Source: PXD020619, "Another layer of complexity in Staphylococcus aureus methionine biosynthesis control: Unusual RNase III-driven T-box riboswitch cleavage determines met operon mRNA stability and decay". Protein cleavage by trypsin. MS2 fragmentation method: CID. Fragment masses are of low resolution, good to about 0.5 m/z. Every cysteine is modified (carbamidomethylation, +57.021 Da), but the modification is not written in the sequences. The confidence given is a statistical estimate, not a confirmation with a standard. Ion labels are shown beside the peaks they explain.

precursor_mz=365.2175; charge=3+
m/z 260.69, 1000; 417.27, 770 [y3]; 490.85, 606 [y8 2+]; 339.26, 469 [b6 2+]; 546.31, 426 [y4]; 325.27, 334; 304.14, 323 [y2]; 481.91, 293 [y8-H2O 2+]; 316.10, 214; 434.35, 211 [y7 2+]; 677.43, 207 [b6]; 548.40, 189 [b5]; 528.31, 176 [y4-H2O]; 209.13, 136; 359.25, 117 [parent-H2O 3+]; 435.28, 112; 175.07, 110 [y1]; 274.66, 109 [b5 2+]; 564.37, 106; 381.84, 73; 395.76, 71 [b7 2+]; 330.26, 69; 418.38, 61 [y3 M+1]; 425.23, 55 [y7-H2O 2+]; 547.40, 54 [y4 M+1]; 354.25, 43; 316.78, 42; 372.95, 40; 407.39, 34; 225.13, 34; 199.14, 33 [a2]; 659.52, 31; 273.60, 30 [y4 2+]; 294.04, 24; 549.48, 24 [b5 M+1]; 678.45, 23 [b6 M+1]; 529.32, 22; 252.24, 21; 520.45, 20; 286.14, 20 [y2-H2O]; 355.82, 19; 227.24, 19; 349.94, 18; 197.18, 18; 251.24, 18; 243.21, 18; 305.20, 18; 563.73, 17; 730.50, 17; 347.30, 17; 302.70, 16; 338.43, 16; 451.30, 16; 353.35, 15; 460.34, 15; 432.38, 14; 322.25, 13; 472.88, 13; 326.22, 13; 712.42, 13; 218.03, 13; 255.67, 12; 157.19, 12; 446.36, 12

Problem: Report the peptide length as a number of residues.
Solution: 9 residues long.

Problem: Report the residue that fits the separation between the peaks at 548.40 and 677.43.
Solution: That is a gap of 129.03, so it matches glutamate (E) (residue mass 129.04).

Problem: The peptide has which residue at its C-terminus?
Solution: Arginine (R)

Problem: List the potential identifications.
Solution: LLHAIELER
Est. probability: 99%
Competing matches: none close

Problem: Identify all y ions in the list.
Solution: y1, y2, y3, y4, y7 and y8.

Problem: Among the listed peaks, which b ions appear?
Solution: b5, b6 and b7.

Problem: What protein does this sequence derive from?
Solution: 6-phosphogluconate dehydrogenase, decarboxylating (NWMN_2201, A0A0H3KID5), residues 233 to 241.

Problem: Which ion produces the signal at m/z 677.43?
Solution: m/z: 677.43 | Ion: b6 | Description: the first 6 residues (LLHAIE), charge 1+